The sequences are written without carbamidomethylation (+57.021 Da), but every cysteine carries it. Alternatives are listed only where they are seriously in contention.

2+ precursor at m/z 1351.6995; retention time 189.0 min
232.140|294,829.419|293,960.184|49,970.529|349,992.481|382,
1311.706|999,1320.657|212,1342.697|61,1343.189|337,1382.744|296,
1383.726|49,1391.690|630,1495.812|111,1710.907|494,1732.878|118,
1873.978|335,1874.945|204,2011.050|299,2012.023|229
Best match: FSKTEVHYGSALAPMLPILVSNDGR (fairly high)
PTMs: none
Calculated monoisotopic mass: 2701.3898 Da
Matched intensity: 89%
Backbone bonds with an ion: 7 of 24
Protein: Outer-membrane porin E (oprE, Q88R99)
Organism: Pseudomonas putida
Order not shown by the fragments: F1-V6, G9-L12, P14-L16, P17-D23, G24-R25
Ions assigned:
* 232.140 = y(2)
* 829.419 = b(7)
* 970.529 = y(9)
* 992.481 = b(8)
* 1311.706 = y(12)
* 1320.657 = b(12)
* 1342.697 = precursor-H2O++
* 1343.189 = precursor-NH3++
* 1382.744 = y(13)
* 1391.690 = b(13)
* 1710.907 = y(17)
* 1732.878 = b(16)
* 1873.978 = y(18)
* 2011.050 = y(19)

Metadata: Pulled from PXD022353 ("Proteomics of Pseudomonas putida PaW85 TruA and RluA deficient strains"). The sample is from Pseudomonas putida KT2440. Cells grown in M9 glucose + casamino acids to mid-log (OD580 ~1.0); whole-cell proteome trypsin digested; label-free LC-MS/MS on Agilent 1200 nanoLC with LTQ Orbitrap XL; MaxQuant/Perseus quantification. Conditions of this sample: strain: PaW85 (KT2440 isogenic); material: whole cells; genotype: rluA deletion; medium: M9 glucose + casamino acids; time: mid-log phase. The digest was prepared with trypsin. Acquisition instrument: LTQ Orbitrap XL.